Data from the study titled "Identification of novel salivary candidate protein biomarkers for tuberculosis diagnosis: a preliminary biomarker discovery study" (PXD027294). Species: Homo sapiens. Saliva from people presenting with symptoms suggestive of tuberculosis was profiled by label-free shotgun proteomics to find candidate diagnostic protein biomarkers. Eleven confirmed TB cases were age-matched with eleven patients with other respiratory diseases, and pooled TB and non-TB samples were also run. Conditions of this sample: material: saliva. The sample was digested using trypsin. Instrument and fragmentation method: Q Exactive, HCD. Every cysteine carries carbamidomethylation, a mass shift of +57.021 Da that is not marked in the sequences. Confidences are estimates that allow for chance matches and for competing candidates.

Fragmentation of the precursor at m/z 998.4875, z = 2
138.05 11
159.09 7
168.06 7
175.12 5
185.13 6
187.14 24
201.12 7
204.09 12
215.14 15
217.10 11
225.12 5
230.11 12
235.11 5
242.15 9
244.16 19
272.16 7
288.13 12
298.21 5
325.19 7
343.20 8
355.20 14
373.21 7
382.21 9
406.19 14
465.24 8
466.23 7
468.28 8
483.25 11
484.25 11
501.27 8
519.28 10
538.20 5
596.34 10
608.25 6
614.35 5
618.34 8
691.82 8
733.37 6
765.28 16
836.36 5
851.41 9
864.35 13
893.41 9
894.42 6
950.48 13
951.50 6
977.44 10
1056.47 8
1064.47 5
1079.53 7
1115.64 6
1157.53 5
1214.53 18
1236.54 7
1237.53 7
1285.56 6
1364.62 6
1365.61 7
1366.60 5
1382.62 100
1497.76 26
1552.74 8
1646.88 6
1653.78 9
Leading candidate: TLQTGLPAGTYCDVISGDK
Probability: 0.99
Mods: only the fixed ones | Molecular formula: C85H138N22O31S | Calculated monoisotopic mass: 1994.9619 Da | Cleavages seen: 14 of 18 | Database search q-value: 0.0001 | Observed mass: 1994.960 Da | Specificity: one end was not made by the enzyme | Residues the ladder does not order: T1-L2, S16-K19
Annotation:
- 406.19: y4
- 519.28: y5
- 618.34: y6
- 733.37: y7
- 893.41: y8
- 1056.47: y9
- 1157.53: y10
- 1214.53: y11
- 1285.56: y12
- 1382.62: y13
- 691.82: y13(2+)
- 1552.74: y15
- 1653.78: y16
- 215.14: b2
- 343.20: b3
- 501.27: b5
- 614.35: b6
- 1364.62: y13-18
- 1365.61: y13-17
- 325.19: b3-18
- 483.25: b5-18
- 596.34: b6-18
- 187.14: a2
- 201.12: int. IS
- 230.11: int. QT
- 242.15: int. LQ
- 272.16: int. TGL
- 538.20: int. YCDV